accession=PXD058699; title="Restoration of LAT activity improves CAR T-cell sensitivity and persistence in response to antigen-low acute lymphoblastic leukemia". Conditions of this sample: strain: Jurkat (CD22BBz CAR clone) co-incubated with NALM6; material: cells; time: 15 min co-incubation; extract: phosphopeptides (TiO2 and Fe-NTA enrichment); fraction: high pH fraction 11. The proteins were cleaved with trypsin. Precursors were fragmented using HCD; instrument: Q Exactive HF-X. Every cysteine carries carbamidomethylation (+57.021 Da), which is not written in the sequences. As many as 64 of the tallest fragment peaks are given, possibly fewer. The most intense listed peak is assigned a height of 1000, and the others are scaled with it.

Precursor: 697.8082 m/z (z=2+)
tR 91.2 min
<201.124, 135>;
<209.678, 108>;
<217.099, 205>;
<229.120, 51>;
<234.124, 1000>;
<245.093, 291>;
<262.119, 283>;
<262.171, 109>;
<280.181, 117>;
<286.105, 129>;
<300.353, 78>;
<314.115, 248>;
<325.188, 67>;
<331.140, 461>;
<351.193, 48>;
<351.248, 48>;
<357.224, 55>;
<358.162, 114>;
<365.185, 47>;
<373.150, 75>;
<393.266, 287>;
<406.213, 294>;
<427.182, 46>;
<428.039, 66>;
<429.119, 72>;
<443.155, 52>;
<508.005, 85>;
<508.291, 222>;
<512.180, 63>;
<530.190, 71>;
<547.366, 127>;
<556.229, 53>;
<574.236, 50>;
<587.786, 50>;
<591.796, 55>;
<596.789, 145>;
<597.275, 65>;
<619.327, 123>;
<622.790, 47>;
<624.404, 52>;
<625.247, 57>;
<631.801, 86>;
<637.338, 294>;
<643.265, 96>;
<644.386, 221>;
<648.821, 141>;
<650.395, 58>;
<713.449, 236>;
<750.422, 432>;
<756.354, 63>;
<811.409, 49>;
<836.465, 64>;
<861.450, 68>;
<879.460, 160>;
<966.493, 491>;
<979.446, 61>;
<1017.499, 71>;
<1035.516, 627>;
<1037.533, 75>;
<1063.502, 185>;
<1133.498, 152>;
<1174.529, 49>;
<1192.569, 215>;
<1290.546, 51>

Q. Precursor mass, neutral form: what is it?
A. The value is 1393.602 Da, the product of (m/z − 1.00728) and 2.

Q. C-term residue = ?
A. Lysine, symbol K.

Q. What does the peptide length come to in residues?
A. Its length is 11 residues.

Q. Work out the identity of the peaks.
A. y2 at 280.181, y3 at 393.266, y4 at 508.291, y5 at 637.338, y6 at 750.422, y7 at 879.460, y8 at 966.493, y9 at 1133.498, b2 at 262.119, b3 at 429.119, y2-H2O at 262.171, y5-H2O at 619.327, y7-H2O at 861.450, y9-H3PO4 at 1035.516, y10-H3PO4^2 at 591.796, b2-NH3 at 245.093, b3-H3PO4 at 331.140, a2 at 234.124, p-H3PO4^2 at 648.821, internal DL-CO at 201.124, internal DL at 229.120, internal IED at 358.162

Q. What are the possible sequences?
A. NFS[Phospho]SEIEDLEK[Label:2H(4)], confident